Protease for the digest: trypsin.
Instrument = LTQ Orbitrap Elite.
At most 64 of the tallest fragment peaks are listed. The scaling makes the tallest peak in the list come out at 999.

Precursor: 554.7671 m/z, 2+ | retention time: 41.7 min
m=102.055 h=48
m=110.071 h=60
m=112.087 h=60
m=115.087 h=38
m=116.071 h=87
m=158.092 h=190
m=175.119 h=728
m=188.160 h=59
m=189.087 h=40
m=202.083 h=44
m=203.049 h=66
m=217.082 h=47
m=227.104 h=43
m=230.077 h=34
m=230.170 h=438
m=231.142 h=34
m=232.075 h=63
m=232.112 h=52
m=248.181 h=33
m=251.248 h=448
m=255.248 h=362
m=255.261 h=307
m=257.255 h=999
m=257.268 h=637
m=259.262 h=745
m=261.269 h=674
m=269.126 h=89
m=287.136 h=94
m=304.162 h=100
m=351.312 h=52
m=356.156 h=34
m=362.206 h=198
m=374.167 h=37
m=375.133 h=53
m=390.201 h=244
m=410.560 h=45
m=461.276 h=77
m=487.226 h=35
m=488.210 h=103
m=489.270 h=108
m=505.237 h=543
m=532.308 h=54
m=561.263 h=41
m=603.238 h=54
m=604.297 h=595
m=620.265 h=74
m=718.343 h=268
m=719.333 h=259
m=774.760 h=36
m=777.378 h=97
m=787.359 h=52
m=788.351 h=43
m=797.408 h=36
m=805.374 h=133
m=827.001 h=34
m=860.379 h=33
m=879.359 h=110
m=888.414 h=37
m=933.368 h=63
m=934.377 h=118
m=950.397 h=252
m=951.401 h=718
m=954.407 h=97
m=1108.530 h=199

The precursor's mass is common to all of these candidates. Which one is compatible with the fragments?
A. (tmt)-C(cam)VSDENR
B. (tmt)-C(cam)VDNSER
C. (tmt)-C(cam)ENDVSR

B; (tmt)-C(cam)VDNSER. Compare the matched b and y ions: 5 for A, 10 for B and 3 for C.

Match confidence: 99%
Annotation: 175.119 y1 | 604.297 b3 | 505.237 y4 | 230.170 whole tag | 718.343 b4 | 719.333 y6 | 390.201 b1 | 1108.530 p | 362.206 a1 | 158.092 y1-NH3 | 805.374 b5 | 489.270 b2 | 488.210 y4-NH3 | 304.162 y2 | 777.378 a5 | 287.136 y2-NH3 | 461.276 a2 | 620.265 y5 | 112.087 immonium R-NH3 | 603.238 y5-NH3 | 787.359 b5-H2O | 102.055 immonium E | 788.351 b5-NH3 | 374.167 y3-NH3 | 487.226 y4-H2O